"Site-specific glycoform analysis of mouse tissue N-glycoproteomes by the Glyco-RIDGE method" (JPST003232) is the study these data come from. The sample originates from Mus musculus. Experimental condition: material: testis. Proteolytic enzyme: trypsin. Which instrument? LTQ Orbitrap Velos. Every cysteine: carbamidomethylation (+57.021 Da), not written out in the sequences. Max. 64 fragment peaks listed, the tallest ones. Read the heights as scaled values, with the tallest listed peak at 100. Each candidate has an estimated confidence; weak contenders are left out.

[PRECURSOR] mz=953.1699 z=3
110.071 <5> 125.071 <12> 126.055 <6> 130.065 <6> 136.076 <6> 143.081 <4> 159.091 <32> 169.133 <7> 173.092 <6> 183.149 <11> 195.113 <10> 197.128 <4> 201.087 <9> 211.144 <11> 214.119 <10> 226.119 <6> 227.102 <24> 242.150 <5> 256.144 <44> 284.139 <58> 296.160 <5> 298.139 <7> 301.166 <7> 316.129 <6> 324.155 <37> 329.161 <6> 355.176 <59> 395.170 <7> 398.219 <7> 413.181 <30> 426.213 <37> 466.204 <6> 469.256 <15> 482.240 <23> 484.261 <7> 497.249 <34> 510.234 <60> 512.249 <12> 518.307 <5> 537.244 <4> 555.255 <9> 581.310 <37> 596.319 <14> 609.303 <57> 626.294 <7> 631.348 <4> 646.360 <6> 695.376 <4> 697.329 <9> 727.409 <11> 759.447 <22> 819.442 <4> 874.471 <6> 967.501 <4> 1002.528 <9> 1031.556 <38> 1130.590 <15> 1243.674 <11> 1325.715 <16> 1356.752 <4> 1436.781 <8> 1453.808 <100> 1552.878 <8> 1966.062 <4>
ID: AEPWAAAVPPEWVPIIQQDIQSQRK
Posterior probability: 0.99
Modified residues: none | Theoretical neutral mass: 2856.4923 Da | Precursor error: -1.5 ppm | Intensity explained: 67% | Cleavages seen: 16 of 24 | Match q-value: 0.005 | From protein: Large proline-rich protein BAG6 (Bag6, Q9Z1R2) | Species: Mus musculus | Specificity: one end was not made by the enzyme | Order not fixed by the main ion series: A1-E2, W4-A5, P9-W12, S22-K25
Fragment assignments:
| m/z | ion |
|---|---|
| 1453.808 | y12 |
| 510.234 | internal PPEW |
| 355.176 | internal PWA |
| 609.303 | internal PPEWV |
| 1031.556 | y17(2+) |
| 324.155 | internal PPE |
| 426.213 | internal PWAA |
| 497.249 | internal PWAAA |
| 159.091 | immonium W |
| 413.181 | internal EPW |
| 759.447 | y6 |
| 1130.590 | y9 |
| 596.319 | internal PWAAAV |
| 512.249 | internal PEWV |
| 727.409 | y12(2+) |
| 1243.674 | y10 |
| 214.119 | internal AAA |
| 1002.528 | y8 |
| 555.255 | b5 |
| 201.087 | b2 |
| 697.329 | b7 |
| 1436.781 | y12-17 |
| 1552.878 | y13 |
| 626.294 | b6 |
| 395.170 | internal EPW-18 |
| 298.139 | b3 |
| 466.204 | b4-18 |
| 874.471 | y7 |
| 646.360 | y5 |
| 329.161 | internal WAA |
| 173.092 | a2 |
| 518.307 | y4 |
| 242.150 | internal AAV |
| 537.244 | b5-18 |
| 1356.752 | y11 |
| 695.376 | internal PIIQQD |